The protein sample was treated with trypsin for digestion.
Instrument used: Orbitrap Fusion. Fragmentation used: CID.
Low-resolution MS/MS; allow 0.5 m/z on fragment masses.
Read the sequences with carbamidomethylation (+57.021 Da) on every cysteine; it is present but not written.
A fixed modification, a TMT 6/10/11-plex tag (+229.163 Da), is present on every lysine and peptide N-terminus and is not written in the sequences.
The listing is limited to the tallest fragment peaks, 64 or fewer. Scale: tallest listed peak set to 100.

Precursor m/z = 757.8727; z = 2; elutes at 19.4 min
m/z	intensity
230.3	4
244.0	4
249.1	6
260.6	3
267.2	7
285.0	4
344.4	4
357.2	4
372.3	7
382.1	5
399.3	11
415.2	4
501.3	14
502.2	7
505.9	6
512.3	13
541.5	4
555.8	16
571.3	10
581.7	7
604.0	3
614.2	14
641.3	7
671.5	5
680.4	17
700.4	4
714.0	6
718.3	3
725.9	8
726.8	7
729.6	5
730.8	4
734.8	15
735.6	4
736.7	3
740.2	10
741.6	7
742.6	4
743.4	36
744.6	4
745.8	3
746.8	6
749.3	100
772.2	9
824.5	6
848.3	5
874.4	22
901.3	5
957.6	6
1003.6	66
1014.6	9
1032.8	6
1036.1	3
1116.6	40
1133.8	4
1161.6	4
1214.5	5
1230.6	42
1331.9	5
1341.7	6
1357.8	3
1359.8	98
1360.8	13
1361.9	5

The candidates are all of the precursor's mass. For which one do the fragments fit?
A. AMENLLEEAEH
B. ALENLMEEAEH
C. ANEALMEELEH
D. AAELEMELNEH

D, which is AAELEMELNEH. For the b and y ions, the match counts are 7 for A, 7 for B, 5 for C and 17 for D.

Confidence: 99%
Fragment assignments:
* 267.2 = y_2-H2O
* 285.0 = y_2
* 344.4 = a_2
* 372.3 = b_2
* 382.1 = y_3-NH3
* 399.3 = y_3
* 501.3 = b_3
* 512.3 = y_4
* 614.2 = b_4
* 641.3 = y_5
* 743.4 = b_5
* 744.6 = b_5 iso1
* 749.3 = precursor-H2O++
* 772.2 = y_6
* 874.4 = b_6
* 901.3 = y_7
* 1003.6 = b_7
* 1014.6 = y_8
* 1116.6 = b_8
* 1214.5 = y_10
* 1230.6 = b_9
* 1341.7 = b_10-H2O
* 1359.8 = b_10
* 1360.8 = b_10 iso1